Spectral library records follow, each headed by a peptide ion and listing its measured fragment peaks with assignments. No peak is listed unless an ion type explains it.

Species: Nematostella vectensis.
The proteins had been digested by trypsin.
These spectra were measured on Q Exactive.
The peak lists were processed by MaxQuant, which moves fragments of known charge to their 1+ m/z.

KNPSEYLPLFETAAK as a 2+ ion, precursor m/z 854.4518
120.081 22 imm F
129.102 100 y(1)-18
130.086 6 y(1)-17
136.076 6 imm Y
147.113 13 y(1)
183.149 3 internal LP-28
211.143 5 internal LP
218.149 12 y(2)
225.136 4 b(2)-18
226.119 33 b(2)-17
243.145 24 b(2)
289.186 4 y(3)
314.134 5 internal PSE
380.146 4 internal SEY
390.234 9 y(4)
477.200 15 internal PSEY
487.257 4 internal PLFE
519.281 5 y(5)
590.278 11 internal PSEYL
659.337 5 internal PLFETA
666.343 4 y(6)
832.421 14 b(7)
845.936 5 precursor-17(2+)
876.481 82 y(8)
989.562 15 y(9)
1152.631 16 y(10)
1281.674 14 y(11)
1368.706 15 y(12)
1465.757 98 y(13)
1707.900 93 precursor
Confidence: near certain